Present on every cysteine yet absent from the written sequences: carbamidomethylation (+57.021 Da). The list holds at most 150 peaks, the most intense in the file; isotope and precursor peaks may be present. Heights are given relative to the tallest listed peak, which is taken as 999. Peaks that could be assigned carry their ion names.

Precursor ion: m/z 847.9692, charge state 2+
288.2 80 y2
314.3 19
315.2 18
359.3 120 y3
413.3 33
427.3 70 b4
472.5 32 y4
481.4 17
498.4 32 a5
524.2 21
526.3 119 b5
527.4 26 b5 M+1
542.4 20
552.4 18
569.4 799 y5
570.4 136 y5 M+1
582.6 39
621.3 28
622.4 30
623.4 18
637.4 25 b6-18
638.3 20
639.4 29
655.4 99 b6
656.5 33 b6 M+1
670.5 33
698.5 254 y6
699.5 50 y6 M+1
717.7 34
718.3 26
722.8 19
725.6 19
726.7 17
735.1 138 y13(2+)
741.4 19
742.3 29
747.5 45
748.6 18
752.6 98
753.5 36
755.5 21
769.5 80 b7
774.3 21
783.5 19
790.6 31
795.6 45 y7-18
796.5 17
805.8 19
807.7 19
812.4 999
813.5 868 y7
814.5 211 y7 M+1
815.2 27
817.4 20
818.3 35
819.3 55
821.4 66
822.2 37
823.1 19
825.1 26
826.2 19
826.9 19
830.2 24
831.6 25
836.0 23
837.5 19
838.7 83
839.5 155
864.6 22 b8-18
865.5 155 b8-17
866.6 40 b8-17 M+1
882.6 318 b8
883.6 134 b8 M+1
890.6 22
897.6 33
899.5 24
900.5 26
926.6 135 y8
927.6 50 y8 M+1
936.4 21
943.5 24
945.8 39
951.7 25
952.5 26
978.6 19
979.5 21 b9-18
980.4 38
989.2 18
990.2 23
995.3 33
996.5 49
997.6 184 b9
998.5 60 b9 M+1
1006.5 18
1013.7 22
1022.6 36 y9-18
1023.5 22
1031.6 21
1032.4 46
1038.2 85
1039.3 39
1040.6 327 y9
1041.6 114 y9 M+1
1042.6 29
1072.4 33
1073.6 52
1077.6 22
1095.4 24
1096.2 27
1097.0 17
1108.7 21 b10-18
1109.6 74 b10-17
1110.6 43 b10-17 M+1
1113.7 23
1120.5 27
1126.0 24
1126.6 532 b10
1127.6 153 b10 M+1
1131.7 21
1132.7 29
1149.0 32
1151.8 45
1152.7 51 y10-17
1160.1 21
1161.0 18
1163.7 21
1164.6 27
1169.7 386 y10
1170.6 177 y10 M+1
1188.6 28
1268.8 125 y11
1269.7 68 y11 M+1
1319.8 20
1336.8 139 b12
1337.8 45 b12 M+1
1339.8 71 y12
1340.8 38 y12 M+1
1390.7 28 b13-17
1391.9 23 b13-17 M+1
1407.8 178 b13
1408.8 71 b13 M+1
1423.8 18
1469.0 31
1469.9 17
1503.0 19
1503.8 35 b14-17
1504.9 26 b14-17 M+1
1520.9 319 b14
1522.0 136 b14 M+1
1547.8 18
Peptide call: LIEAVENIDEPLAIR
Estimated confidence: firm
Modified residues: none; Molecular formula: C75H127N19O25; Calculated monoisotopic mass: 1693.9251 Da; Mass error: -0.7 ppm; Share of listed intensity explained: 66%; Bond coverage: 13 of 14; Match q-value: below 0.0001

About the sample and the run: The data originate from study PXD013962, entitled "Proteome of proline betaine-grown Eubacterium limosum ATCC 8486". In terms of species, the sample is from Eubacterium limosum. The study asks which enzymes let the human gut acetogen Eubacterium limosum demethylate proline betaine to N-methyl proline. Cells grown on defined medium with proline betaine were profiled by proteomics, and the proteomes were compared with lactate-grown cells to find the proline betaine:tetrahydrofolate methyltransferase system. The sample: strain: ATCC 8486; material: cells; medium: defined medium with 50 mM proline betaine; treatment: growth substrate proline betaine. The digestion used trypsin. The mass spectrometer was Orbitrap Fusion. Fragment masses are of low resolution, good to about 0.5 m/z.